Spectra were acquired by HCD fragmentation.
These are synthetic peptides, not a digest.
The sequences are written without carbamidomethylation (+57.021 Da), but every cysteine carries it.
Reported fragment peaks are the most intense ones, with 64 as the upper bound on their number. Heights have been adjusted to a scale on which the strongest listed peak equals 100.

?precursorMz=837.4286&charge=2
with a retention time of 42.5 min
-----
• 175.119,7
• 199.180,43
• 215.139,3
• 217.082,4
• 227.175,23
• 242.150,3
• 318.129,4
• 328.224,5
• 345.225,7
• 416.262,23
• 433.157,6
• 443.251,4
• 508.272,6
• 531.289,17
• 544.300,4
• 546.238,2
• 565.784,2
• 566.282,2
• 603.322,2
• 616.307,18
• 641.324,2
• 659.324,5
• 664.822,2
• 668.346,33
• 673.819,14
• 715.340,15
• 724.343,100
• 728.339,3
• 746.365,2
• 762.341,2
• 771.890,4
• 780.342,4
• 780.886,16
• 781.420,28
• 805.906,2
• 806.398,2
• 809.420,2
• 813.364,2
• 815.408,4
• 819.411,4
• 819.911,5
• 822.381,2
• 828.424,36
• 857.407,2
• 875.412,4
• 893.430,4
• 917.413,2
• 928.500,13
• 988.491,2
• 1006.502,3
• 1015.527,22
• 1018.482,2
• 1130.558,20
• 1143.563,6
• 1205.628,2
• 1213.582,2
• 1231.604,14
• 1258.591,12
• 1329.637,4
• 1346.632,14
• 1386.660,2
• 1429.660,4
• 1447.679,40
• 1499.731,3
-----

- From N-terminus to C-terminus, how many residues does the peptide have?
  It has 15 residues.

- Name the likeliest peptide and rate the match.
  LITDTDSFLHDAGLR
Reliability: secure, 99%

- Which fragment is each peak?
  175.119: y1; 199.180: a2; 215.139: int(IT); 217.082: int(TD); 227.175: b2; 242.150: int(AGL); 318.129: int(TDT); 328.224: b3; 345.225: y3; 416.262: y4; 433.157: int(TDTD); 443.251: b4; 508.272: y9^2; 531.289: y5; 544.300: b5; 565.784: y10^2; 566.282: y10^2 M+1; 616.307: y11^2; 659.324: b6; 664.822: y12-H2O^2; 668.346: y6; 673.819: y12^2; 715.340: y13-H2O^2; 724.343: y13^2; 728.339: b7-H2O; 746.365: b7; 771.890: y14-H2O^2; 780.886: y14^2; 828.424: precursor-H2O^2; 875.412: b8-H2O; 893.430: b8; 928.500: y8; 988.491: b9-H2O; 1006.502: b9; 1015.527: y9; 1130.558: y10; 1143.563: b10; 1213.582: y11-H2O; 1231.604: y11; 1258.591: b11; 1329.637: b12; 1346.632: y12; 1386.660: b13; 1429.660: y13-H2O; 1447.679: y13; 1499.731: b14

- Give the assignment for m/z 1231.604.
  m/z 1231.604: y11, the last 11 residues (TDSFLHDAGLR), charge 1+.

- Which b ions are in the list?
  b2, b3, b4, b5, b6, b7, b8, b9, b10, b11, b12, b13 and b14.